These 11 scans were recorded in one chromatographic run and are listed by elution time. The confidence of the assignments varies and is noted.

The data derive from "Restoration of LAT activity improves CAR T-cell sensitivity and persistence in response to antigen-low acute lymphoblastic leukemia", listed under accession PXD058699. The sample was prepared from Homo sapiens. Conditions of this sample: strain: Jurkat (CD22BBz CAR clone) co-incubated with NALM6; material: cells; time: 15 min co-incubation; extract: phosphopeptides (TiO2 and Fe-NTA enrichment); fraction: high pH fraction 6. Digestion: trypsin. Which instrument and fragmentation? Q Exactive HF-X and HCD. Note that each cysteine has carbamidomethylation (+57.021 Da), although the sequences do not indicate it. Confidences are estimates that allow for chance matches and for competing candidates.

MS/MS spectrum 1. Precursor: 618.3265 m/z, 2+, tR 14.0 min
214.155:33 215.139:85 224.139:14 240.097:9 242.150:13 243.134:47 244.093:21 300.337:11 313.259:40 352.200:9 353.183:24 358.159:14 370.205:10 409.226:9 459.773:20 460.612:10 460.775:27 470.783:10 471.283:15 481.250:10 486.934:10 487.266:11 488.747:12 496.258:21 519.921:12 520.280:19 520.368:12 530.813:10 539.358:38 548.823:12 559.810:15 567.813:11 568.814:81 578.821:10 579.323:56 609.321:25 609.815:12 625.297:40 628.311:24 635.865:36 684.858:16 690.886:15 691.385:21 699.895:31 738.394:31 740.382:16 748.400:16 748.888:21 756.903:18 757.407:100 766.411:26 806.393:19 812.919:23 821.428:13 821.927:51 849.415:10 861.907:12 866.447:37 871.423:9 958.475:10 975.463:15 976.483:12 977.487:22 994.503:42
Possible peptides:
- QIQQLESNNR[Label:13C(6)] [very strong]
Matched peaks:
214.16	a2+
224.14	b2-H2O+
242.15	b2+
352.20	b3-H2O+
353.18	b3-NH3+
370.21	b3+
409.23	y3+
488.75	y8-H2O++
496.26	y4+
609.32	p-H2O++
609.82	p-NH3++
625.30	y5+
738.39	y6+
740.38	b6+
849.42	y7-NH3+
866.45	y7+
976.48	y8-H2O+
977.49	y8-NH3+
994.50	y8+

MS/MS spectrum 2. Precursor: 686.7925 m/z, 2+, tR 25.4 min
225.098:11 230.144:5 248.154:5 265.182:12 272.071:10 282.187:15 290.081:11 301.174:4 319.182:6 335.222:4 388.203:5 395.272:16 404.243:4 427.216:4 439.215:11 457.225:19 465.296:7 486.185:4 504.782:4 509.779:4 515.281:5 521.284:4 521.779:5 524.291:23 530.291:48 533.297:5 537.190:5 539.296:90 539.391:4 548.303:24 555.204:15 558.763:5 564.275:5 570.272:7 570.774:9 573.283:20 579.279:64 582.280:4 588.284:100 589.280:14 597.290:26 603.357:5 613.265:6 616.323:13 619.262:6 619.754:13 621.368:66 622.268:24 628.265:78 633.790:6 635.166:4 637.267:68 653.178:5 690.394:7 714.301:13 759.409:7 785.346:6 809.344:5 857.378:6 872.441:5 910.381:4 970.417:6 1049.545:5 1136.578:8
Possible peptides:
- ECINAAPDS[Phospho]PSK[Label:2H(4)] [moderate]
Matched peaks:
272.07	b2-H2O+
290.08	b2+
335.22	y3+
404.24	y4-H3PO4+
573.28	y11-H3PO4++
613.27	y11-H2O++
616.32	y6-H3PO4+
622.27	y11++
714.30	y6+
785.35	y7+
872.44	y9-H3PO4+
970.42	y9+

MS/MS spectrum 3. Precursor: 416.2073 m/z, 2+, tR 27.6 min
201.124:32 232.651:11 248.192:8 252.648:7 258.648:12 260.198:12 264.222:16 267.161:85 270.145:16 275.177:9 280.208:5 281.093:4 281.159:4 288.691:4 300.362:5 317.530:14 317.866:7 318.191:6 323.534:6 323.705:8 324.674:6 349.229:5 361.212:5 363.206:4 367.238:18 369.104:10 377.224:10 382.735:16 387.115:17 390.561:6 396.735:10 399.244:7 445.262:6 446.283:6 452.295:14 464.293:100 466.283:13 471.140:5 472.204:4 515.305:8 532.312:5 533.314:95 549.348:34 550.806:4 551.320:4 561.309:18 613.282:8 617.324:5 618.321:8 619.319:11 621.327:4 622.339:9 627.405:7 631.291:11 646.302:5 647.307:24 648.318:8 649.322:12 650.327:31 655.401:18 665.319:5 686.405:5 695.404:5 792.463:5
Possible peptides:
- SLS[Phospho]PSVR[Label:13C(6)] [very strong]
Matched peaks:
201.12	b2+
232.65	y4++
267.16	y5-H3PO4++
270.15	b3-H3PO4+
280.21	y2+
323.71	y6-H3PO4++
349.23	y3-H2O+
367.24	y3+
446.28	y4-H2O+
464.29	y4+
533.31	y5-H3PO4+
613.28	y5-H2O+
631.29	y5+

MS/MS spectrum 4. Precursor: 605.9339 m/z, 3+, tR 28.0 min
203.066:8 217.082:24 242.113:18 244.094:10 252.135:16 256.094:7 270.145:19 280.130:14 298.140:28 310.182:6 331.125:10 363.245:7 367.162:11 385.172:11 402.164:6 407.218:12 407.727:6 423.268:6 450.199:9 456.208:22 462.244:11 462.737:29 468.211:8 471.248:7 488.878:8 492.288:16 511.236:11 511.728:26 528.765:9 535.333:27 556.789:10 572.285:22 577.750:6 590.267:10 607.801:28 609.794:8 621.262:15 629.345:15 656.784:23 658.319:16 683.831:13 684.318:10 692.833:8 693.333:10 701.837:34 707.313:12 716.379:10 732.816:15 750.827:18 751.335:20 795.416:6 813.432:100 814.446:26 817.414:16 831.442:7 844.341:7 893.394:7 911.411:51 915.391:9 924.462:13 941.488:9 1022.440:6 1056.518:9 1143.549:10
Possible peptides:
- ESVSTASDQPSHS[Phospho]LER[Label:13C(6)] [very strong]
Matched peaks:
203.07	int. SD
217.08	b2+
244.09	int. DQ
298.14	b3-H2O+
310.18	y2+
331.13	int. SDQ
385.17	b4-H2O+
402.16	int. ASDQ
407.22	y7-H3PO4++
423.27	y3+
456.21	y7++
471.25	y8-H3PO4++
492.29	y4-H3PO4+
511.24	y8-H2O++
511.73	y8-NH3++
528.77	y9-H3PO4++
572.29	y10-H3PO4++
577.75	y9++
590.27	y4+
607.80	y11-H3PO4++
621.26	y10++
629.35	y5-H3PO4+
656.78	y11++
658.32	y12-H3PO4++
701.84	y13-H3PO4++
707.31	y12++
716.38	y6-H3PO4+
750.83	y13++
751.34	y13++ isotope
813.43	y7-H3PO4+
893.39	y7-H2O+
911.41	y7+
941.49	y8-H3PO4+
1022.44	y8-NH3+
1056.52	y9-H3PO4+
1143.55	y10-H3PO4+

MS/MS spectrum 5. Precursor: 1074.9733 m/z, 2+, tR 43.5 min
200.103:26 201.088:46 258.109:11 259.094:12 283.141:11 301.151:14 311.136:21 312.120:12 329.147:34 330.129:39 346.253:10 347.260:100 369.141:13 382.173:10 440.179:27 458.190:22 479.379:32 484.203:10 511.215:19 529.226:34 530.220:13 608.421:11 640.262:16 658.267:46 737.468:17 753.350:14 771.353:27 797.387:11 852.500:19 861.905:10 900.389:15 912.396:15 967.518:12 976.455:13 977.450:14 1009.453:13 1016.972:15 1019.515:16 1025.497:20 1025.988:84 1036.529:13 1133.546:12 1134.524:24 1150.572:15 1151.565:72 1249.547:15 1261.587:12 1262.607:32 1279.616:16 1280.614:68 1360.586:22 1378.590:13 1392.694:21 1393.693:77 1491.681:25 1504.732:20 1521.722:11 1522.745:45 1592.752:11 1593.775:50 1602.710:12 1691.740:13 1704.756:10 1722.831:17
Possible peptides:
- GAAEEAELEDS[Phospho]DDEEK[Label:2H(4)]PVK[Label:2H(4)] [very strong]
Matched peaks:
200.10	b3+
201.09	int. AE
259.09	int. EE
301.15	a4+
311.14	b4-H2O+
312.12	int. AEE-H2O
329.15	b4+
330.13	int. AEE
347.26	y3+
440.18	b5-H2O+
458.19	b5+
479.38	y4+
511.22	b6-H2O+
529.23	b6+
608.42	y5+
640.26	b7-H2O+
658.27	b7+
737.47	y6+
753.35	b8-H2O+
771.35	b8+
797.39	y14-H3PO4++
852.50	y7+
861.91	y15-H3PO4++
900.39	b9+
967.52	y8+
1025.99	p-H3PO4++
1036.53	y9-H3PO4+
1134.52	y9+
1151.57	y10-H3PO4+
1249.55	y10+
1280.61	y11-H3PO4+
1360.59	y11-H2O+
1378.59	y11+
1393.69	y12-H3PO4+
1491.68	y12+
1522.75	y13-H3PO4+
1593.78	y14-H3PO4+
1602.71	y13-H2O+
1691.74	y14+
1722.83	y15-H3PO4+

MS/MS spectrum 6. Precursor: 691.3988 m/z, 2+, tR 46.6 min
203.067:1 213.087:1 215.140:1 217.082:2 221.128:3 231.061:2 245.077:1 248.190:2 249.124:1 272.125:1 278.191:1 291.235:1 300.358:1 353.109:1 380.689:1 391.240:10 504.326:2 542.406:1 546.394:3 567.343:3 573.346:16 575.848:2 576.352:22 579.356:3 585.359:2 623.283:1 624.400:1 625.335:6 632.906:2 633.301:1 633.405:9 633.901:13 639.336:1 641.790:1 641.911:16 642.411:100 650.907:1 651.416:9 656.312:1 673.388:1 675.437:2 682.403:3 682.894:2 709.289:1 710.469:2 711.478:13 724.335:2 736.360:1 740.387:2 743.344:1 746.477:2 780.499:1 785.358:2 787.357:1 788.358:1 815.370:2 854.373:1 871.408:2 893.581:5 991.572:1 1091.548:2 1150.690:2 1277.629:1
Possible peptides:
- R[Label:13C(6)]IDIS[Phospho]PSTLR[Label:13C(6)]K[Label:2H(4)] [weak]
Matched peaks:
215.14	int. TL
391.24	b3+
504.33	b4+
567.34	b10-H3PO4++
573.35	b5-H3PO4+
642.41	p-H3PO4++
682.40	p-H2O++
682.89	p-NH3++
711.48	y6+
780.50	y7-H3PO4+
893.58	y8-H3PO4+
991.57	y8+

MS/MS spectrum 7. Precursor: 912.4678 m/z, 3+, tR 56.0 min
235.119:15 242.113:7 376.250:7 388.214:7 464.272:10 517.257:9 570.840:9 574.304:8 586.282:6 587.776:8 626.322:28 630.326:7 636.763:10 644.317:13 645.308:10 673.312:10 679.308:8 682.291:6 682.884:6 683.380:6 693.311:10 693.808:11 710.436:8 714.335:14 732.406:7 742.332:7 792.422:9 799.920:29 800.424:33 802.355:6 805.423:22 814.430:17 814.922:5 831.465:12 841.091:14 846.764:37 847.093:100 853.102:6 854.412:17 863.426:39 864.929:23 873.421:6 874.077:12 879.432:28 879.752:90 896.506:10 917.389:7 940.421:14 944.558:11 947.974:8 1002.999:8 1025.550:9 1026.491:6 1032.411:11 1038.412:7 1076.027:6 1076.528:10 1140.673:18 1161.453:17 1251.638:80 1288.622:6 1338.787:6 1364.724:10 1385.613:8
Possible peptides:
- STAQQELDGK[Label:2H(4)]PAS[Phospho]PTPVIVASHTANK[Label:2H(4)] [very weak]
- S[Phospho]TAQQELDGK[Label:2H(4)]PASPTPVIVASHTANK[Label:2H(4)] [very weak]
Localization is not certain.
Matched peaks (top candidate):
242.11	b3-H2O+
464.27	y9-NH3++
570.84	y11++
732.41	y7+
814.43	y8-NH3+
831.47	y8+
944.56	y9+
1140.67	y11+
1338.79	y13+

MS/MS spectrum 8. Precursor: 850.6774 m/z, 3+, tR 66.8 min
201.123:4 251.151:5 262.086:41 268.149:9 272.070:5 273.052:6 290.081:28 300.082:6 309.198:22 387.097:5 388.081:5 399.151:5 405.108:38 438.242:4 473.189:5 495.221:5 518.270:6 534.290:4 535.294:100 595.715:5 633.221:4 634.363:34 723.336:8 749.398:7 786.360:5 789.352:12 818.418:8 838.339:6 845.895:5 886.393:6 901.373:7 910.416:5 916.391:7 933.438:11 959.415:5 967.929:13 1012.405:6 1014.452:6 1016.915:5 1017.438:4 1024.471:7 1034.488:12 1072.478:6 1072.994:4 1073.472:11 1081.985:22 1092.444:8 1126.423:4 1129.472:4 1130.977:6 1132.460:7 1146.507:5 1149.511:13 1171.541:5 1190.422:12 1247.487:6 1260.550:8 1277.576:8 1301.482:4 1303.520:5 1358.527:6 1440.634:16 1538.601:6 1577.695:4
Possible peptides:
- CEDLDELHYQDTDS[Phospho]DVPEQR[Label:13C(6)] [very strong]
Matched peaks:
251.15	int. LH
262.09	a2+
268.15	y4++
272.07	b2-H2O+
290.08	b2+
309.20	y2+
387.10	b3-H2O+
405.11	b3+
438.24	y3+
473.19	int. EDLD
495.22	int. DELH
518.27	y4-NH3+
535.29	y4+
633.22	b5+
634.36	y5+
749.40	y6+
789.35	y13-H3PO4++
818.42	y7-H3PO4+
838.34	y13++
845.90	y14-H3PO4++
910.42	y15-H3PO4++
916.39	y7+
933.44	y8-H3PO4+
959.42	y15++
967.93	y16-H3PO4++
1012.41	b8+
1016.92	y16++
1024.47	y17-H3PO4++
1034.49	y9-H3PO4+
1073.47	y17++
1081.99	y18-H3PO4++
1130.98	y18++
1132.46	y9+
1146.51	y19-H3PO4++
1149.51	y10-H3PO4+
1247.49	y10+
1277.58	y11-H3PO4+
1303.52	b10+
1358.53	y11-NH3+
1440.63	y12-H3PO4+
1538.60	y12+
1577.70	y13-H3PO4+

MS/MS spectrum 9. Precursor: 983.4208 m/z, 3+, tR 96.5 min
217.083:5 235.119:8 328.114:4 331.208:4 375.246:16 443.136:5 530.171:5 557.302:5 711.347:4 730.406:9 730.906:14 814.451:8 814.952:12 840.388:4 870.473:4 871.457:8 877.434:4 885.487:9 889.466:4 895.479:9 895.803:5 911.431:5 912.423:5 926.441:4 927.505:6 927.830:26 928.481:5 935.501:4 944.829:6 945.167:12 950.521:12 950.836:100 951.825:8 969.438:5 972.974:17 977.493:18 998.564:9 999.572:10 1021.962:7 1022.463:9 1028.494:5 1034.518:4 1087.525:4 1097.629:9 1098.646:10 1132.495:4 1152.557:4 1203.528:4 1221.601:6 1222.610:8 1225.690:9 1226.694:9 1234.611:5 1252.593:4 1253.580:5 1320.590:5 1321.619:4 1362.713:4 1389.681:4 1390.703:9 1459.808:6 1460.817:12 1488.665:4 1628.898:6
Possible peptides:
- ESEDSETQPFDTHLEAYGPCLS[Phospho]PPR[Label:13C(6)] [strong]
Matched peaks:
217.08	b2+
328.11	b3-H2O+
375.25	y3+
443.14	b4-H2O+
530.17	b5-H2O+
871.46	y8-H3PO4+
912.42	y7+
969.44	y8+
972.97	y17-H3PO4++
1021.96	y17++
1022.46	y17++ isotope
1034.52	y9-H3PO4+
1087.53	y19-H3PO4++
1132.50	y9+
1203.53	y10+
1234.61	y11-H3PO4+

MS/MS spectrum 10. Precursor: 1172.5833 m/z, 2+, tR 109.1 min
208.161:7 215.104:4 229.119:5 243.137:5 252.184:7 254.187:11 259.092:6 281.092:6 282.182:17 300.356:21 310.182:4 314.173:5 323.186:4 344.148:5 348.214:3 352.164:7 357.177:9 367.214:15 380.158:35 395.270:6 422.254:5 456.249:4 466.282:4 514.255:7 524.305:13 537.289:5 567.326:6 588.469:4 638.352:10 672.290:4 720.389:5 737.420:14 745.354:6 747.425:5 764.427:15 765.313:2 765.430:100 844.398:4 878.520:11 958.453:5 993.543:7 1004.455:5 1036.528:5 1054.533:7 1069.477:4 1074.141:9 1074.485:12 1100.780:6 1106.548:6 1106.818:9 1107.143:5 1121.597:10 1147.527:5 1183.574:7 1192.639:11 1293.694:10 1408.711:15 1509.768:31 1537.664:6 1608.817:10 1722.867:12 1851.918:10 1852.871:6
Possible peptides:
- S[Phospho]LVLENVTDTAQDIPTTVDTK[Label:2H(4)] [very strong]
Matched peaks:
215.10	int. VD
229.12	int. DI
243.14	int. LE
252.18	y2+
281.09	b2+
282.18	b3-H3PO4+
352.16	a3+
357.18	int. LEN
367.21	y3+
380.16	b3+
395.27	b4-H3PO4+
456.25	int. VLEN
466.28	y4+
514.26	int. PTTVD
524.31	b5-H3PO4+
567.33	y5+
638.35	b6-H3PO4+
737.42	b7-H3PO4+
747.43	y7-H2O+
765.43	y7+
878.52	y8+
993.54	y9+
1054.53	b10-H3PO4+
1121.60	y10+
1192.64	y11+
1293.69	y12+
1408.71	y13+
1509.77	y14+
1608.82	y15+
1722.87	y16+
1851.92	y17+

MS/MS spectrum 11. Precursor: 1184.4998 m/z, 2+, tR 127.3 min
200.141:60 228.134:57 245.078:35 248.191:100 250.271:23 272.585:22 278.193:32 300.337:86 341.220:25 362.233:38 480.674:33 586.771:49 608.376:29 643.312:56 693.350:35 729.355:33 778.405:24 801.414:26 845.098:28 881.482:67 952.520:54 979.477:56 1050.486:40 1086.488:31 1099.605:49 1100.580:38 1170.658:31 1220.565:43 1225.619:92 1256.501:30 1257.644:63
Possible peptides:
- NLIDS[Phospho]M[Oxidation]DQSAFAGFS[Phospho]FVNPK[Label:2H(4)] [strong]
- NLIDSM[Oxidation]DQS[Phospho]AFAGFS[Phospho]FVNPK[Label:2H(4)] [very weak]
Localization is not certain.
Matched peaks (top candidate):
200.14	a2+
228.13	b2+
248.19	y2+
341.22	b3+
362.23	y3+
608.38	y5+
693.35	y13-H3PO4++
881.48	y8-H3PO4+
952.52	y9-H3PO4+
979.48	y8+
1050.49	y9+
1099.61	y10-H3PO4+
1257.64	y12-H3PO4+